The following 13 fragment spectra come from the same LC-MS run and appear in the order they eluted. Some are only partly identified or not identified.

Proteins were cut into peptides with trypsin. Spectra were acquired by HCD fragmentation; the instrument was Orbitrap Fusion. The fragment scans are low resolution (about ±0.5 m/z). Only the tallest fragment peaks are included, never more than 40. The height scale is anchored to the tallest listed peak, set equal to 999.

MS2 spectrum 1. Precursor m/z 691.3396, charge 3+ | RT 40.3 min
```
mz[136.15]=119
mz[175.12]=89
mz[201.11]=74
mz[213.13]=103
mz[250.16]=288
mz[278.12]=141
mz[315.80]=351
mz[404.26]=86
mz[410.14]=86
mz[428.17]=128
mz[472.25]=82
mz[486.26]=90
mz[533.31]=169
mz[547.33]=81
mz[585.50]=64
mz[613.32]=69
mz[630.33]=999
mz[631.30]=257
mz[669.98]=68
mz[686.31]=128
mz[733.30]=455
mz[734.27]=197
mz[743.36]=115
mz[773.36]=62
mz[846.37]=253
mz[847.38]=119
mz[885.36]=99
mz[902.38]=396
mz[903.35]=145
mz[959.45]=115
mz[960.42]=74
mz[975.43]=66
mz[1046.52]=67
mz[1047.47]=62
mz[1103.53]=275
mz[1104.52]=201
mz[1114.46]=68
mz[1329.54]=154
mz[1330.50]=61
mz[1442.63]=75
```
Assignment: RDVN[+0.9840]TVSEPDSQIPPGFRG (0.95)
Precursor mass error: -0.0 ppm
Residues whose order the peaks leave open: R1-N4, T5-V6, P9-D10, S11-Q12, P15-G19
Fragment ions: 630.33 y6 | 902.38 b8 | 315.80 y6 2+ | 631.30 y6 isotope | 533.31 y5 | 1329.54 b12 | 903.35 b8 isotope | 686.31 b6 | 743.36 y7 | 885.36 b8-NH3 | 486.26 b4 | 1442.63 b13 | 613.32 y6-NH3 | 1114.46 b10 | 773.36 b7 | 1330.50 b12 isotope

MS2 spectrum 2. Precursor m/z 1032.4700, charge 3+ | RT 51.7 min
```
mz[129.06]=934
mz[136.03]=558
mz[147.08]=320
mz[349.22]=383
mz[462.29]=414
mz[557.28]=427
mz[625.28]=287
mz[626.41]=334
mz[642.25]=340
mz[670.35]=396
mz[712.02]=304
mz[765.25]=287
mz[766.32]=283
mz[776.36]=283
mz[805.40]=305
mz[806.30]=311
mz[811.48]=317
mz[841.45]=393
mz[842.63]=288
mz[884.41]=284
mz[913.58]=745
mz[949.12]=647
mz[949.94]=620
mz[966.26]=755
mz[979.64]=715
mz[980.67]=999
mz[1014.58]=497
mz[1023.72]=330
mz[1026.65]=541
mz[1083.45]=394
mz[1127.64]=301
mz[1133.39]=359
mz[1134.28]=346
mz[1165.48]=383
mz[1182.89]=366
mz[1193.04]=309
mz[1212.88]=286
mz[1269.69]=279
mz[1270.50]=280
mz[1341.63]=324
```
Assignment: KEDALLYQSKDYNDDYYEESYLTTK selected as M+1 (0.80)
Fragment ions: 129.06 y1-H2O | 136.03 Y immonium | 557.28 b5 | 462.29 y4 | 670.35 b6 | 841.45 y7 | 349.22 y3 | 1133.39 y9 | 1023.72 y16 2+ | 147.08 y1 | 712.02 y17 3+ | 1127.64 b18 2+ | 625.28 y5 | 1212.88 y19 2+ | 884.41 y21 3+ | 776.36 b13-NH3 2+ or b13-H2O 2+ | 1269.69 y20 2+

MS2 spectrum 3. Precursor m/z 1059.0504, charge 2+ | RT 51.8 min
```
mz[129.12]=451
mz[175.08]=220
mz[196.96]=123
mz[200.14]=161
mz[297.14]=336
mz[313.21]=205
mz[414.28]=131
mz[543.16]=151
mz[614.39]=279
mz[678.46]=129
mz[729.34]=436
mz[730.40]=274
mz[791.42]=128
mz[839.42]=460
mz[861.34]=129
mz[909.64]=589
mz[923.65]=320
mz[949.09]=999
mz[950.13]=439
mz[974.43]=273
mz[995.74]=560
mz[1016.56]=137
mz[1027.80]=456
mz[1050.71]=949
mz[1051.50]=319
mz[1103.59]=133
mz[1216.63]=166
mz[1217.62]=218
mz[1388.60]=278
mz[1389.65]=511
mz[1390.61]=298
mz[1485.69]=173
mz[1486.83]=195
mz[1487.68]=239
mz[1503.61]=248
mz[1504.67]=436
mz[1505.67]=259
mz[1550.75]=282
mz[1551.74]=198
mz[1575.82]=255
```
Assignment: KALTEAN[+0.9840]GDIELAIENMRK (0.90)
Precursor mass error: +1.3 ppm
Residues whose order the peaks leave open: K1-A2, G8-D9, A13-K19
Fragment ions: 129.12 y1-H2O | 729.34 b7 | 614.39 b6 | 1388.60 y12 | 974.43 y8 | 1503.61 y13 | 313.21 b3 | 1485.69 y13-H2O | 1216.63 y10 | 200.14 b2 | 543.16 b5 | 1103.59 y9 | 414.28 b4 | 861.34 y7

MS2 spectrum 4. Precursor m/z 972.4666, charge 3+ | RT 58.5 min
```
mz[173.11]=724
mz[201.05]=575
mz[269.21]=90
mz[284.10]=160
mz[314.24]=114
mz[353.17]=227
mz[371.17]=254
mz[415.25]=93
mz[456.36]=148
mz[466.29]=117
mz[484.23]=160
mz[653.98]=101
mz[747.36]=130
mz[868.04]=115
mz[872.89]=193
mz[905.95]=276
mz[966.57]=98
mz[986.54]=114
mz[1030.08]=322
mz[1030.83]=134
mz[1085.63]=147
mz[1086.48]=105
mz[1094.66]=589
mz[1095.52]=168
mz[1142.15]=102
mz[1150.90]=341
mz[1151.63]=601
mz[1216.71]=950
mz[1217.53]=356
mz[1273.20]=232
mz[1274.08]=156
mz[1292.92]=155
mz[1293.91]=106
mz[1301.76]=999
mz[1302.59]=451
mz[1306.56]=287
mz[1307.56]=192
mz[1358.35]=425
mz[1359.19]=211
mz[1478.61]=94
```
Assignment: SIIGLMIESNIHEGN[+0.9840]QSSEQPRSEMK (0.70); else SIIGLMIESNIHEGNQSSEQ[+0.9840]PRSEMK (0.10); else SIIGLMIESNIHEGNQ[+0.9840]SSEQPRSEMK (0.10)
Too few site-determining ions to place the modification firmly.
Fragment ions for the leading candidate: 1301.76 y23 2+ | 1216.71 y21 2+ | 173.11 a2 | 1094.66 y19 2+ | 201.05 b2 | 1358.35 y24 2+ | 1150.90 y20 2+ | 1030.08 y18 2+ | 1306.56 y11 | 905.95 y24 3+ | 371.17 b4 | 1273.20 y22 2+ | 353.17 b4-H2O | 872.89 y15 2+ | 1307.56 y11 isotope | 484.23 b5 | 456.36 a5 | 747.36 y6 | 466.29 b5-H2O | 868.04 y23 3+ | 314.24 b3 | 986.54 y17 2+ | 1142.15 y20-H2O 2+ | 653.98 y11 2+ | 966.57 prec-H2O 3+ | 1478.61 y13

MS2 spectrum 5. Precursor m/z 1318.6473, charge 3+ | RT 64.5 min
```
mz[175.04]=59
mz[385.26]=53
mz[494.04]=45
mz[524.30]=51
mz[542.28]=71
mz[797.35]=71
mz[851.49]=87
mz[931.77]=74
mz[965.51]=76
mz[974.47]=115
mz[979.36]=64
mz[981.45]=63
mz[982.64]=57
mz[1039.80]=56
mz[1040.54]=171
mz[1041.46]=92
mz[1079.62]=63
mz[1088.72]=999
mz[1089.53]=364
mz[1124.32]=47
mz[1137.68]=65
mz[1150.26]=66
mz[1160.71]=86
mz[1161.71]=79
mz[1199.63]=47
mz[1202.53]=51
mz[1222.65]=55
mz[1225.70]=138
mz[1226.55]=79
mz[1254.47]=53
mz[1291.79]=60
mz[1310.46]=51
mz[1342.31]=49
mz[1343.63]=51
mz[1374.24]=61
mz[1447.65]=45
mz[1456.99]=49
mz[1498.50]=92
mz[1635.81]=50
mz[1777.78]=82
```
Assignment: YTAGTPYKVPPTQSNTAPPPYSPSPNPYQTAMYPIR selected as M+1 (0.60); else YTAGTPYKVPPTQSNTAPPPYSPSPN[+0.9840]PYQTAMYPIR (0.20)
Either deamidation, or the instrument picked a heavier isotope.
Fragment ions for the leading candidate: 1088.72 y19 2+ | 851.49 y7 | 1777.78 b17 | 979.36 y8 | 1079.62 y19-H2O 2+ | 981.45 b9 | 1291.79 b25-H2O 2+ | 175.04 y1 | 1039.80 y18 2+ | 385.26 y3 | 1199.63 b23-H2O 2+ | 494.04 b5

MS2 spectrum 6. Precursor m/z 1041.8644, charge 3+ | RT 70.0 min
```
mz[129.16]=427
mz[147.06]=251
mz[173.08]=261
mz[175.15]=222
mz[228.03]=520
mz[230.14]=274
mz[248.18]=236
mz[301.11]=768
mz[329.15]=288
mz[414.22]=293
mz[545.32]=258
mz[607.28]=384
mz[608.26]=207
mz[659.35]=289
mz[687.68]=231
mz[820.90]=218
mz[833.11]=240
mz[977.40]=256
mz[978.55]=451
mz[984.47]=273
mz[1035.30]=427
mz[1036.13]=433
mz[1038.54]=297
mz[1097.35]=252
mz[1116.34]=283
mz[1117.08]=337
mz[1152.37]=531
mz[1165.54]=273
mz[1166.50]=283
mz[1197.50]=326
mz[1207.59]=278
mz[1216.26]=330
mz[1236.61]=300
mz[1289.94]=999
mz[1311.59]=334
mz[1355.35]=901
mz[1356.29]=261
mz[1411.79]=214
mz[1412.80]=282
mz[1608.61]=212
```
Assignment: TAQIMFQAYGDKQGPLHGMLINTPYVTK selected as M+1 (0.80); else TAQIMFQAYGDKQ[+0.9840]GPLHGMLINTPYVTK (0.10)
From protein: Acetyl-CoA carboxylase 1 (Acaca, Q5SWU9)
Protein's organism: Mus musculus
Fragment ions for the leading candidate: 1289.94 y23 2+ | 1355.35 y24 2+ | 301.11 b3 | 1152.37 y21 2+ | 129.16 y1-H2O | 1035.30 y19 2+ | 607.28 y5 | 1117.08 y20 2+ | 1216.26 y22 2+ | 1236.61 y11 | 414.22 b4 | 329.15 y3-H2O | 230.14 y2-H2O | 984.47 y26 3+ | 173.08 b2 | 545.32 b5 | 147.06 y1 | 248.18 y2 | 687.68 y12 2+ | 820.90 y15 2+ | 1411.79 y25 2+

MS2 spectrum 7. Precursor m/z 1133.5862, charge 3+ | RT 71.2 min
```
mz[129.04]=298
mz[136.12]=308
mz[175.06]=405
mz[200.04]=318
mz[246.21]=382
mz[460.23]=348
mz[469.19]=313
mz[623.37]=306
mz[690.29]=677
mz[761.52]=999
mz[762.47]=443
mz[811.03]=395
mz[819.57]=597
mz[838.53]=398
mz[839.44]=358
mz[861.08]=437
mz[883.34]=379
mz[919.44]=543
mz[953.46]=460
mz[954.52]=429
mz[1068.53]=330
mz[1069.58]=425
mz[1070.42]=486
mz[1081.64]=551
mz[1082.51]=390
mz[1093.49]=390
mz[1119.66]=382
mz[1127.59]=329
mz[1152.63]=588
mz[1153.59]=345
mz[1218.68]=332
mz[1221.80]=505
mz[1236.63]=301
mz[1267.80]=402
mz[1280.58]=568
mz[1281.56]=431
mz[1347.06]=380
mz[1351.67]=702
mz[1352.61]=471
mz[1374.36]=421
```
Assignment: RVVNPSDDPIAASQAVVLSQAQAQN[+0.9840]SQYTLAR (0.65); else RVVNPSDDPIAASQAVVLSQAQAQNSQ[+0.9840]YTLAR (0.30)
Too few site-determining ions to place the modification firmly.
Fragment ions for the leading candidate: 761.52 b15 2+ | 1351.67 y12 | 1152.63 y10 | 1280.58 y11 | 1081.64 y9 | 1352.61 y12 isotope | 953.46 y8 | 1281.56 y11 isotope | 175.06 y1 | 838.53 y7 | 811.03 b16 2+ | 1093.49 b10 | 246.21 y2 | 883.34 b8 | 460.23 y4 | 1127.59 prec-H2O 3+ | 469.19 b4 | 136.12 Y immonium | 623.37 y5 | 129.04 a1 or b2 2+

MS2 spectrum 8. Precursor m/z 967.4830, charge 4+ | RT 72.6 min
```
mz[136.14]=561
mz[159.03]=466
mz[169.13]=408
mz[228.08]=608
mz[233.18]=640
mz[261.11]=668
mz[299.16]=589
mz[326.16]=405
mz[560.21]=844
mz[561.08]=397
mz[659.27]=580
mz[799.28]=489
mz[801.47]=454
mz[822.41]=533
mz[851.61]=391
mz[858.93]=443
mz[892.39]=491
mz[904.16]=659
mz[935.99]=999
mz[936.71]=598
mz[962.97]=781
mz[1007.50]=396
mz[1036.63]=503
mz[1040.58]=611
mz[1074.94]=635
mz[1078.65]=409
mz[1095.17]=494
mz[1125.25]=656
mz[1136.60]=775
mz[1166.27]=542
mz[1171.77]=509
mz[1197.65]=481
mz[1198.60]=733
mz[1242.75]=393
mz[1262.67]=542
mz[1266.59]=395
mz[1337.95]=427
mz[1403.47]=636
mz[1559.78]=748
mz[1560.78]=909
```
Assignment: unassigned

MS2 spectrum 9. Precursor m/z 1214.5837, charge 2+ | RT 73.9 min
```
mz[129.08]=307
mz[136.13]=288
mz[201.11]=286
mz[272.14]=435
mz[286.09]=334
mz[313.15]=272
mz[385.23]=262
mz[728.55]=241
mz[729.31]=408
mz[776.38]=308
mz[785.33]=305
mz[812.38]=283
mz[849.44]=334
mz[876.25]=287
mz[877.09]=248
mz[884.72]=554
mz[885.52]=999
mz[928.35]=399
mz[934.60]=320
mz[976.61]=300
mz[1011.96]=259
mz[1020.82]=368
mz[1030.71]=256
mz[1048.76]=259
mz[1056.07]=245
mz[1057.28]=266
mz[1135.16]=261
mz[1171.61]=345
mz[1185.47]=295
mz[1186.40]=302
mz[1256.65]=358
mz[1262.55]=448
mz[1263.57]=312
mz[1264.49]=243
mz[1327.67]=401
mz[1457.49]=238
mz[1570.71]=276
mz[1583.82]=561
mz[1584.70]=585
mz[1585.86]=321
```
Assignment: ERQEQQEQEAAELQAVTAIAEG (0.99)
Precursor mass error: +0.6 ppm
Residues whose order the peaks leave open: E1-R2, Q3-E7, Q8-E9, E12-L13, A15-V16, T17-G22
Fragment ions: 1327.67 b11 | 928.35 b7 | 1256.65 b10 | 849.44 b14 2+ | 286.09 b2 | 934.60 b16 2+ | 785.33 b13 2+ | 1185.47 b9 | 1011.96 b18-NH3 2+ or b18-H2O 2+

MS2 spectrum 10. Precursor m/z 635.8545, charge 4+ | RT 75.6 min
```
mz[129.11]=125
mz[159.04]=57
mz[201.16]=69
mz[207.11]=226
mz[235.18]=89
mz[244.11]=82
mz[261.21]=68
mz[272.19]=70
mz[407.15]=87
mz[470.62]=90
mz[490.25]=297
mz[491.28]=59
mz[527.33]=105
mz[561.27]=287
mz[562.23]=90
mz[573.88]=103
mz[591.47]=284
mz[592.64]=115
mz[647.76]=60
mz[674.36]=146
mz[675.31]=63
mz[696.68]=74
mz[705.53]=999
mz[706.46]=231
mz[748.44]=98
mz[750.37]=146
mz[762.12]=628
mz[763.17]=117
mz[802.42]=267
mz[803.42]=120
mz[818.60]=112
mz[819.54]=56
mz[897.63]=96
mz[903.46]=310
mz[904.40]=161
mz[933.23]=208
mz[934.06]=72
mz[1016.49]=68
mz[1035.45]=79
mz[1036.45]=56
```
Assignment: KN[+0.9840]GLRVTPADQIDIITGALAGTANK selected as M+2 (0.90)
Residues whose order the peaks leave open: K1-N2, G3-D10, G21-A23, N24-K25
Fragment ions: 705.53 b13 2+ | 762.12 b14 2+ | 903.46 y10 | 490.25 y5 | 561.27 y6 | 591.47 b11 2+ | 802.42 y9 | 933.23 b18 2+ | 904.40 y10 isotope | 674.36 y7 | 129.11 y1-H2O | 803.42 y9 isotope | 818.60 b15 2+ | 527.33 b10 2+ | 897.63 b17 2+ | 470.62 b13 3+ | 562.23 y6 isotope | 244.11 b2 | 1035.45 b10-H2O | 261.21 y2 | 1016.49 y11 | 675.31 y7 isotope | 647.76 b12 2+ | 491.28 y5 isotope

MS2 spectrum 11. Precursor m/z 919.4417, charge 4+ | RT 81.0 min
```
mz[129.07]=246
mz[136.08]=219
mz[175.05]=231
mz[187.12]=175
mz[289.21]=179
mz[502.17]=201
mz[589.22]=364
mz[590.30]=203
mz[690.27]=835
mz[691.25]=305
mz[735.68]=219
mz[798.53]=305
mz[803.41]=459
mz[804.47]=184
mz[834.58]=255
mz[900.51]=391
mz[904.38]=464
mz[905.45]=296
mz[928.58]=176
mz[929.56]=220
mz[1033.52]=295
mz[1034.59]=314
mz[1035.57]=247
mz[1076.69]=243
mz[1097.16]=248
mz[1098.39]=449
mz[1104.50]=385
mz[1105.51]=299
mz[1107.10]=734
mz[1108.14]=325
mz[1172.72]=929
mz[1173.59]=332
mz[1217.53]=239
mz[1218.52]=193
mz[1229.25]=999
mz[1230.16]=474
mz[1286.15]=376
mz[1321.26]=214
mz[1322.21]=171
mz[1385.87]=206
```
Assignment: AKGGGDETFVQGRYEGFGPN[+0.9840]GSMIIAETLTSNVNR selected as M+1 (0.85)
Residues whose order the peaks leave open: A1-G3, G4-E15, G16-F17, G18-S22, N32-V33
Fragment ions: 1229.25 b24 2+ | 1172.72 b23 2+ | 690.27 y6 | 1107.10 b22 2+ | 904.38 y8 | 803.41 y7 | 1098.39 b22-H2O 2+ or b22-NH3 2+ | 900.51 b17 2+ | 1104.50 y10 | 589.22 y5 | 798.53 b15 2+ | 691.25 y6 isotope | 1105.51 y10 isotope | 905.45 y8 isotope | 1033.52 y9 | 129.07 b3 2+ | 1217.53 y11 | 175.05 y1 | 136.08 Y immonium | 1321.26 b26 2+ | 1385.87 b27 2+ | 502.17 y4 | 1218.52 y11 isotope | 804.47 y7 isotope | 289.21 y2

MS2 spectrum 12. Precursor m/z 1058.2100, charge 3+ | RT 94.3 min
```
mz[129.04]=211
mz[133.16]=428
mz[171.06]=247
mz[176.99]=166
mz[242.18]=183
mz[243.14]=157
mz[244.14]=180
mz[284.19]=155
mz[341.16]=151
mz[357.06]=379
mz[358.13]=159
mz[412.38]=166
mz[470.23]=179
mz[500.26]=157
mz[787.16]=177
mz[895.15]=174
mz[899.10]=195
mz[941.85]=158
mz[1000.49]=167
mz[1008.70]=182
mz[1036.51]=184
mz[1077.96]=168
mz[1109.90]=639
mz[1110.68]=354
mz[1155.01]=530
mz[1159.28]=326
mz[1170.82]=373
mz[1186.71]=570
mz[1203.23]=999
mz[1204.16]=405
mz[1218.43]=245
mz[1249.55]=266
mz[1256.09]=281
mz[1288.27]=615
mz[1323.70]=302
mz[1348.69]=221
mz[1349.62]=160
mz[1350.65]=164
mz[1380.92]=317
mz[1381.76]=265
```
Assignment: VALQDAGLSVSDIDDVILVGGQTRMPM[+15.9949]VQ[+0.9840]K (0.40); else VALQDAGLSVSDIDDVILVGGQ[+0.9840]TRMPM[+15.9949]VQK (0.30); else VALQDAGLSVSDIDDVILVGGQ[+0.9840]TRM[+15.9949]PMVQK (0.15)
Too few site-determining ions to place the modification firmly.
Fragment ions for the leading candidate: 1203.23 y22 2+ | 1109.90 y20 2+ | 1288.27 y24 2+ | 357.06 y3-H2O | 1159.28 y21 2+ | 1380.92 y26 2+ | 1323.70 y25 2+ | 1249.55 y11 | 171.06 b2 | 1348.69 y12 | 129.04 y1-H2O | 895.15 y16 2+ | 1000.49 y18-NH3 2+ or y18-H2O 2+ | 412.38 b4 | 1349.62 y12 isotope | 284.19 b3

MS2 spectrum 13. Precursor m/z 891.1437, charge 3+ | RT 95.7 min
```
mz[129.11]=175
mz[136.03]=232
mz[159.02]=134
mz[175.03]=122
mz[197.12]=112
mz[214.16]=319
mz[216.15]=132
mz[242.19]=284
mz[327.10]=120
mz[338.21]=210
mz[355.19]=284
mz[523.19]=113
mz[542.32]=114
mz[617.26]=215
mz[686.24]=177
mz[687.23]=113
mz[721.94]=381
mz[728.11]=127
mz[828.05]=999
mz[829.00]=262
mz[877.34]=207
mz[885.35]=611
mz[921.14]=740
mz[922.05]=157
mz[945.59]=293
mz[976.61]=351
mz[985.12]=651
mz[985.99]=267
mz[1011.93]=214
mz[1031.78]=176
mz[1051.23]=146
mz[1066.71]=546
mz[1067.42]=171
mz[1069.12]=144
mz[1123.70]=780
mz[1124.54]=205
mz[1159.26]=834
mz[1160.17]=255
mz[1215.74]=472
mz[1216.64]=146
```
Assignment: QLLANYQSVPN[+0.9840]NLISAIVDANRTR (0.65); else QLLANYQSVPNNLISAIVDAN[+0.9840]RTR (0.20); else QLLANYQSVPN[+0.9840]NIISAIVDANRTR (0.05)
Fragment ions for the leading candidate: 828.05 y15 2+ | 1159.26 y21 2+ | 1123.70 y20 2+ | 921.14 y17 2+ or b17 2+ | 985.12 y18 2+ | 885.35 prec-H2O 3+ | 1066.71 y19 2+ | 1215.74 y11 or y22 2+ | 721.94 y13 2+ | 214.16 a2 | 242.19 b2 | 355.19 b3 | 136.03 Y immonium | 617.26 y5 | 338.21 b3-NH3 | 877.34 y16 2+ | 686.24 b6-NH3 | 175.03 y1 | 327.10 a3 | 523.19 b5-NH3